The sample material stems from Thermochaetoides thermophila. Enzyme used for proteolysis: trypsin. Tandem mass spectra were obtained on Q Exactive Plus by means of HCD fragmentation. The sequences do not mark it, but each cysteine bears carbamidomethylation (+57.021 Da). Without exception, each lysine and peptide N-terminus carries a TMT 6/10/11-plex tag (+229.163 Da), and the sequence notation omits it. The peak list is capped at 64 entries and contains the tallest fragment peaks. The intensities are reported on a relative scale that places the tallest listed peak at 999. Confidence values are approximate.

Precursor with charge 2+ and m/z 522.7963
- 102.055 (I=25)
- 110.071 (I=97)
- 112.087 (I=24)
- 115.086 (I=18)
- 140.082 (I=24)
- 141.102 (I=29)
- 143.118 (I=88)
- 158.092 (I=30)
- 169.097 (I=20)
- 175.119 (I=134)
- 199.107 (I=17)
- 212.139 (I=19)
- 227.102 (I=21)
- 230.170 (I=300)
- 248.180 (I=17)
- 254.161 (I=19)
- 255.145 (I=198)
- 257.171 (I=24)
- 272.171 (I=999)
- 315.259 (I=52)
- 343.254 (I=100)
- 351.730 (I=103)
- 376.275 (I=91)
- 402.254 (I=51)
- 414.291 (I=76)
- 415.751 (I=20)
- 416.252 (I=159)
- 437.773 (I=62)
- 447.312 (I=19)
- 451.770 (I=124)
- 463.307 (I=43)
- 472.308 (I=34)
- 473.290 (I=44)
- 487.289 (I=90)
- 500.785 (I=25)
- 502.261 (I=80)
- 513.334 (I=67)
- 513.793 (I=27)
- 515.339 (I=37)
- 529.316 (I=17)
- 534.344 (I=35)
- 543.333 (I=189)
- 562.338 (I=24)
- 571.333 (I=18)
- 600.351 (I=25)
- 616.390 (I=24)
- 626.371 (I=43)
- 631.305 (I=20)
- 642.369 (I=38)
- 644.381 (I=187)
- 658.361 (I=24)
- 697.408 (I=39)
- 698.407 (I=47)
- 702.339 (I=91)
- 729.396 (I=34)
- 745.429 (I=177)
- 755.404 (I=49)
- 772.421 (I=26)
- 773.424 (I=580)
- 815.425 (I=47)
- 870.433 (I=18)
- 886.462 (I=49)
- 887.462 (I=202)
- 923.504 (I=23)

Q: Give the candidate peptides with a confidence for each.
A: LAETEPR, 99%

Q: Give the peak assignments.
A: y1 (175.12), y2 (272.17), y4 (502.26), y5 (631.31), y6 (702.34), b1 (343.25), b2 (414.29), b3 (543.33), b4 (644.38), b5 (773.42), y1-NH3 (158.09), y2-H2O (254.16), y2-NH3 (255.15), b4-H2O (626.37), a1 (315.26), a3 (515.34), a4 (616.39), a5 (745.43), precursor-H2O^2 (513.79), internal EP-CO (199.11), internal EP (227.10), imm E (102.06), imm R-NH3 (112.09), tag ion (230.17)

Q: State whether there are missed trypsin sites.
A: Count: 0.

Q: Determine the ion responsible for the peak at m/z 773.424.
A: The peak at m/z 773.424 is b5: the first 5 residues (LAETE), charge 1+.

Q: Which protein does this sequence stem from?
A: Vacuolar protein 8 (CTHT_0028960, G0S7V6, Chaetomium thermophilum), residues 247 to 253.